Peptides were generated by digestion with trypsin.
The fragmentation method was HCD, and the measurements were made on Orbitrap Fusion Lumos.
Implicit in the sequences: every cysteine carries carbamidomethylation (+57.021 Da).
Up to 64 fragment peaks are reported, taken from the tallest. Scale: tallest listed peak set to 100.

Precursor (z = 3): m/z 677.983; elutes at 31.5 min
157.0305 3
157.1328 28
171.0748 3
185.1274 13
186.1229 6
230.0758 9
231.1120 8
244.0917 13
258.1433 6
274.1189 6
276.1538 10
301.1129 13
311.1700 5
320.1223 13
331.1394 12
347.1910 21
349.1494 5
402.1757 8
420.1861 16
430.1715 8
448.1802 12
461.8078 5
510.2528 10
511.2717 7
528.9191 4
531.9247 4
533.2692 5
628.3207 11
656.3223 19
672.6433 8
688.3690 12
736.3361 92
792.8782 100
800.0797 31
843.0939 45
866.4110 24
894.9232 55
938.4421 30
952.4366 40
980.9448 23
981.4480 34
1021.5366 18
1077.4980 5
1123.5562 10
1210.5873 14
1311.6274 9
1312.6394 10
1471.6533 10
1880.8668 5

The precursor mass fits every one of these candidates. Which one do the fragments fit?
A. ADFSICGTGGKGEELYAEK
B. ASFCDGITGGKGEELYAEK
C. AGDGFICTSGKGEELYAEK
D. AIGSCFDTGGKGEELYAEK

Result: C, AGDGFICTSGKGEELYAEK. Count of matched b and y ions: 6 for A, 6 for B, 18 for C and 7 for D.

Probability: 0.99
Explained peaks: 276.1538 -> y2+ +EK, 347.1910 -> y3+ +A, 510.2528 -> y4+ +Y, 938.4421 -> y8+, 1123.5562 -> y10+ +GK, 1210.5873 -> y11+ +S, 1311.6274 -> y12+ +T, 656.3223 -> y12++, 1471.6533 -> y13+ +C, 736.3361 -> y13++, 792.8782 -> y14++ +I, 866.4110 -> y15++ +F, 894.9232 -> y16++ +G, 952.4366 -> y17++ +D, 980.9448 -> y18++ +G, 244.0917 -> b3+ +AGD, 301.1129 -> b4+ +G, 448.1802 -> b5+ +F, 258.1433 -> y2-H2O+, 430.1715 -> b5-H2O+, 420.1861 -> a5+, 186.1229 -> internal GK, 230.0758 -> internal GDG, 274.1189 -> internal IC, 320.1223 -> internal DGF, 981.4480 -> y18++ isotope, 1312.6394 -> y12+ isotope